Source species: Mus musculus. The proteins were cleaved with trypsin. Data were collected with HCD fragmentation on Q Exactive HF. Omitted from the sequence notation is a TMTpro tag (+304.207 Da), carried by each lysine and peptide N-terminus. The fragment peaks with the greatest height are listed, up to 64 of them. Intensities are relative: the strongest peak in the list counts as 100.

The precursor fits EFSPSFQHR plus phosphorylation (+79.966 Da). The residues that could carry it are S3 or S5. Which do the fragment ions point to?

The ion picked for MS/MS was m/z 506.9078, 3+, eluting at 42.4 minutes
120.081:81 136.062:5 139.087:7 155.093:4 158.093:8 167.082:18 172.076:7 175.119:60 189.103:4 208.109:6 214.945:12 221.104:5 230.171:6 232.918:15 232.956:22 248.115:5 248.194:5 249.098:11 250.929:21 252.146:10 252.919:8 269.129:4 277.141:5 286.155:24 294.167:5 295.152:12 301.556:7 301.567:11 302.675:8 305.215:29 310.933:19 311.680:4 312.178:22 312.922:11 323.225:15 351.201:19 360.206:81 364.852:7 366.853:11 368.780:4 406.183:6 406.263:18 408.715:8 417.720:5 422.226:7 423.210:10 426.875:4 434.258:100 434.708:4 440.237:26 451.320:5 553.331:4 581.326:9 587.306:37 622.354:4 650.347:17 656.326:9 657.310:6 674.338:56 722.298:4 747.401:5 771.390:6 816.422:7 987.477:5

The modification sits at S3, so the peptide is EFS[+79.9663]PSFQHR. The observation of y5 at 674.338 and y6 at 771.390 is consistent with S3 and inconsistent with S5.

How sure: 99%
Explained peaks:
ion	m/z
F immonium	120.08
y1-NH3	158.09
y1	175.12
y2-H2O	294.17
y2-NH3	295.15
tag ion	305.22
y2	312.18
a1	406.26
y3-H2O	422.23
y3-NH3	423.21
b1	434.26
y3	440.24
a2	553.33
b2	581.33
y4	587.31
b3-H3PO4	650.35
y5-H2O	656.33
y5-NH3	657.31
y5	674.34
b4-H3PO4	747.40
y6	771.39
y8-H3PO4	987.48